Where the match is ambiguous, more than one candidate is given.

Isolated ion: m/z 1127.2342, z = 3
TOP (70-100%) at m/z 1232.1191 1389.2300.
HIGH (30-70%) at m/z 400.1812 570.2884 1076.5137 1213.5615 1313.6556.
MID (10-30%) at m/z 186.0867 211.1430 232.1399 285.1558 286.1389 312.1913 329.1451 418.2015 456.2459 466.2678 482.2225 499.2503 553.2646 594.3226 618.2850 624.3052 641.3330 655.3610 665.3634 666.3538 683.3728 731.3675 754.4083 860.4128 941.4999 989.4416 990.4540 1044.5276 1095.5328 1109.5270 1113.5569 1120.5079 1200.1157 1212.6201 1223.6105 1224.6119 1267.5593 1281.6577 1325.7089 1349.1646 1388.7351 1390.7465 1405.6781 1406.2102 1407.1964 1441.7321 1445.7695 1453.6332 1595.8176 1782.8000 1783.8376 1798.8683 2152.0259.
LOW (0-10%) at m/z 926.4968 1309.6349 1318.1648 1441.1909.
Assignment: ANVDVAIAYPITPQSETM(ox)HLVGDLYAQGYVK
Certainty: very strong
Alternatives: none found
PTMs: oxidation on M18
Elemental formula: C152H235N37O48S
Calculated mass: 3378.6806 Da
Error: +0.1 ppm
Matched intensity: 53%
Protein match: Ferredoxin oxidoreductase alpha subunit (forA2, O67229)
Protein positions: 36-66
Organism: Aquifex aeolicus
Measured neutral mass: 3378.681 Da
Order taken from the database: A1-N2, P10-T12, Q14-L20, G22-D23, L24-Y25, G28-K31
Explained peaks: 186.09 [b2], 211.14 [int PI], 285.16 [b3], 286.14 [int DVA], 312.19 [int PIT], 329.15 [int NVD], 400.18 [b4], 466.27 [y4], 482.22 [b5-NH3], 499.25 [b5], 553.26 [b6-NH3], 570.29 [b6], 594.32 [y5], 665.36 [y6], 666.35 [b7-NH3], 683.37 [b7], 754.41 [b8], 941.50 [y8], 1044.53 [y19-CH4SO++], 1076.51 [y19++], 1095.53 [y10-H2O], 1113.56 [y10], 1200.12 [y22-CH4SO++], 1212.62 [y11], 1223.61 [y22-NH3++], 1232.12 [y22++], 1313.66 [y23++], 1325.71 [b13], 1349.16 [y24++], 2152.03 [y19]

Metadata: Taxonomy: Aquifex aeolicus. The protease used was trypsin. Fragmentation by HCD; spectra measured on Q Exactive.